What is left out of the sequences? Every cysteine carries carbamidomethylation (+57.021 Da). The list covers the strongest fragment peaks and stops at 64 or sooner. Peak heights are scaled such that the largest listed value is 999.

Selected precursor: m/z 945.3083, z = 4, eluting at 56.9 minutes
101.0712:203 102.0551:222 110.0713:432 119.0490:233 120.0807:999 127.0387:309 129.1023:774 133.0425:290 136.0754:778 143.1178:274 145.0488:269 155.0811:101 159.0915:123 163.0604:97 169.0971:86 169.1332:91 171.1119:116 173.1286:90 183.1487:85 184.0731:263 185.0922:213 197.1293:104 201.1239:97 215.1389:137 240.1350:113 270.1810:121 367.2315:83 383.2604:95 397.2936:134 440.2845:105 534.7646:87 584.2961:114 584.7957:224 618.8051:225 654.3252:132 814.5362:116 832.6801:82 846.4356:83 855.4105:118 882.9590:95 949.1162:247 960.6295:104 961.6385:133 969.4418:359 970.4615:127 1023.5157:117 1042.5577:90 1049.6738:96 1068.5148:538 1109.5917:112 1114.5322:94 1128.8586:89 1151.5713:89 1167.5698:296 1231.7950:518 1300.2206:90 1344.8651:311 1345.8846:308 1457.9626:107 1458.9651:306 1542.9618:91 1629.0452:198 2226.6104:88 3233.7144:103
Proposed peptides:
1. SPLPETTENVVCALGLTVGLVGIIIGTIFIIKGVRK, very likely
Mods: only the fixed ones | Molecular formula: C173H297N43O48S | Theoretical neutral mass: 3777.1842 Da | Share of listed intensity explained: 42% | Bond coverage: 11 of 35 | Stretches of unproven order: S1-P2, L3-E8, C12-V18, G19-V21, G22-I23, G26-I28, F29-K36
Ion assignments: {"102.0551": "E immonium", "120.0807": "F immonium", "129.1023": "y(1)-H2O", "133.0425": "C(cam) immonium", "185.0922": "b(2)", "270.1810": "a(3)", "383.2604": "int. LVGI", "814.5362": "y(15)++", "855.4105": "b(8)", "949.1162": "y(18)++", "960.6295": "y(8)", "969.4418": "b(9)", "1068.5148": "b(10)", "1167.5698": "b(11)", "1231.7950": "y(11)", "1344.8651": "y(12)", "1457.9626": "y(13)"}

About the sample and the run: Sample: Homo sapiens. Sample conditions: strain: EBV-transformed B-lymphoblastoid cell line; material: cells; medium: RPMI with 10% fetal calf serum; extract: HLA-DQ bound peptides, anti-DQ affinity purification and acid elution; method: nano-LC C18, Q Exactive data-dependent acquisition, positive mode. For these spectra the fragmentation method was HCD.